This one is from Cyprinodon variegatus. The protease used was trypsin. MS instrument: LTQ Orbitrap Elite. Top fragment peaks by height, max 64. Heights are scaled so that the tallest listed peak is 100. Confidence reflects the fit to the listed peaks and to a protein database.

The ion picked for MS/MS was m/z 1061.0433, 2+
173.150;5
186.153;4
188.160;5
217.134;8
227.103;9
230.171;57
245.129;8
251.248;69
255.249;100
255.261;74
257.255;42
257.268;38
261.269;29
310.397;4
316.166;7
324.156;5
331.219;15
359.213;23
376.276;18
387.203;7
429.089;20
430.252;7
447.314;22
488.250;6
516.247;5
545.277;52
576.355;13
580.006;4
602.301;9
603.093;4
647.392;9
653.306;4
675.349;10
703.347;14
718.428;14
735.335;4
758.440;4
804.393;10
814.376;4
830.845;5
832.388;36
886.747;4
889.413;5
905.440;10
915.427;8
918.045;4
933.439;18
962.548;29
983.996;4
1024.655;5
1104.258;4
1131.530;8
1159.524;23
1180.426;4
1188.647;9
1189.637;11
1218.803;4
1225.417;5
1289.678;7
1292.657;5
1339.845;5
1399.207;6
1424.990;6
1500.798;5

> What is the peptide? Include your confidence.
[+229.1629]-EADGTETPEPFAAEAK[+229.1629], 99%

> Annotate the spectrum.
230.171 whole tag | 545.277 b(3) | 832.388 b(6) | 962.548 y(7) | 359.213 b(1) | 1159.524 b(9) | 447.314 y(2) | 376.276 y(1) | 933.439 b(7) | 331.219 a(1) | 718.428 y(5) | 703.347 b(5) | 576.355 y(3) | 675.349 a(5) | 804.393 a(6) | 905.440 a(7) | 647.392 y(4) | 602.301 b(4) | 1188.647 y(9) | 1131.530 a(9) | 915.427 b(7)-H2O | 316.166 int PFA | 387.203 int PFAA | 430.252 b(2) | 516.247 int PFAAE | 324.156 int PEP | 814.376 b(6)-H2O

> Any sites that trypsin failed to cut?
No missed sites.